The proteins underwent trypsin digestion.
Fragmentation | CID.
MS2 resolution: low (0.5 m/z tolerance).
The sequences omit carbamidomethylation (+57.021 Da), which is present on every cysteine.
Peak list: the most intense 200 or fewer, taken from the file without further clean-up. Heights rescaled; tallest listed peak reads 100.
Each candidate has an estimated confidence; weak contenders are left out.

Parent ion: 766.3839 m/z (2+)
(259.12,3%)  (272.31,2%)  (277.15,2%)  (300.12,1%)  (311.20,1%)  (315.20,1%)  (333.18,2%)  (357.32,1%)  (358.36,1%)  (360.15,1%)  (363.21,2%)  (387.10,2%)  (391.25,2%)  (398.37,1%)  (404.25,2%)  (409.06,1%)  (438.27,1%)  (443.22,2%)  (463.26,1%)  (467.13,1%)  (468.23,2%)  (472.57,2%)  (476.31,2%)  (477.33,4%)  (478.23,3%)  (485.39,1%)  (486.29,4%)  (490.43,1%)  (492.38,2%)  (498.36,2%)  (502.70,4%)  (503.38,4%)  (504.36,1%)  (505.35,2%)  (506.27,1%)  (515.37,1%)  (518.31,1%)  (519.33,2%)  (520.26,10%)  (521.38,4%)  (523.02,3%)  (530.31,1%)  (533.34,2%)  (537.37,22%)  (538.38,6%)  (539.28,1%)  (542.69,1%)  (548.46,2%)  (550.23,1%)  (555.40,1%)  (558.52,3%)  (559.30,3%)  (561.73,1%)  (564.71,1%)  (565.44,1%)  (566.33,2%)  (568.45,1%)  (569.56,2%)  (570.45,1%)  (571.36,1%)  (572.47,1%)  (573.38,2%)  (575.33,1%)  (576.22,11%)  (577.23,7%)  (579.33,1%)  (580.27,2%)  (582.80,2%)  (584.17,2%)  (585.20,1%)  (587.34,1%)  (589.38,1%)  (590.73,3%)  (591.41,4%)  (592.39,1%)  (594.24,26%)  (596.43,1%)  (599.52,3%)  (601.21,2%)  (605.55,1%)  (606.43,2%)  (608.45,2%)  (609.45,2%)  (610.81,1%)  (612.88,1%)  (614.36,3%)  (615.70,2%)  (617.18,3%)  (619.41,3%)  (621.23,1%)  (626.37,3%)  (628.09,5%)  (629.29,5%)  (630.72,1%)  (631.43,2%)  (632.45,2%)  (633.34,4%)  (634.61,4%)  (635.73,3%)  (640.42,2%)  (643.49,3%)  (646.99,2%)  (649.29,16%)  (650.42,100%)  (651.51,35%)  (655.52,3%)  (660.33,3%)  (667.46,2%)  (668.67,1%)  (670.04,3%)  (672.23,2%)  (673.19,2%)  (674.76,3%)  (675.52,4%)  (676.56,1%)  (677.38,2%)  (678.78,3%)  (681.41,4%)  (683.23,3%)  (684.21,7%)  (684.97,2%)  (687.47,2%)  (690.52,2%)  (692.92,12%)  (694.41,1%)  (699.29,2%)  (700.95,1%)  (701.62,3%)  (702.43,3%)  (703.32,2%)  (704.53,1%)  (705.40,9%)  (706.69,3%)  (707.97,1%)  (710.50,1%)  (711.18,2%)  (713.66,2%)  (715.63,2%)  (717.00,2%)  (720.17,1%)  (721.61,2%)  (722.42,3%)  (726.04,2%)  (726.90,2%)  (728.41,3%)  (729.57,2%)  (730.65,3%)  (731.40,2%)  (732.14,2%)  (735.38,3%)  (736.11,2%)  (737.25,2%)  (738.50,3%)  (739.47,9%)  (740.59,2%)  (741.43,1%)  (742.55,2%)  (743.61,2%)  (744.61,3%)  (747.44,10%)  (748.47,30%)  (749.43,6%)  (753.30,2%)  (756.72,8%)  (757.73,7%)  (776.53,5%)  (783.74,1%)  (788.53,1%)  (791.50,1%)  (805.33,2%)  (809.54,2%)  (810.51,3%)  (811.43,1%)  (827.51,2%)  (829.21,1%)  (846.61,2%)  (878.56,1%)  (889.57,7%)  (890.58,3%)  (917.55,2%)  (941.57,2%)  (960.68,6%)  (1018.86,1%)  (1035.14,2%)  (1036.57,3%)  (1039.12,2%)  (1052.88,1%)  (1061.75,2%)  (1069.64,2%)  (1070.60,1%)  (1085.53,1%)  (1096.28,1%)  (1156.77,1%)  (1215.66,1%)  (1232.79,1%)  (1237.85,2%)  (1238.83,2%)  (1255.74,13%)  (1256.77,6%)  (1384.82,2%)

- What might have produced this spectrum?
  - AVEGNTALANKSVEE (99%)

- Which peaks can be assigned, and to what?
  y2 (277.15), y5 (591.41), y6 (705.40), y7 (776.53), y8 (889.57), y9 (960.68), y10 (1061.75), b7 (643.49), b13 (1255.74), b14^2+ (692.92), y6-H2O (687.47), b7-NH3 (626.37), b8-H2O (738.50), b8-NH3 (739.47), b9-NH3 (810.51), b13-NH3 (1238.83), y5 isotope (592.39), b8-NH3 isotope (740.59), b9-NH3 isotope (811.43), y8 isotope (890.58), b13 isotope (1256.77)

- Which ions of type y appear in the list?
  y2, y5, y6, y7, y8, y9 and y10.

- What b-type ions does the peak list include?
  b7, b13 and b14.

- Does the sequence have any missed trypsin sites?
  Yes, 1: after K11.

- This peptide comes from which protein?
  Superoxide dismutase [Mn] (sodA, P54375), residues 42 to 56.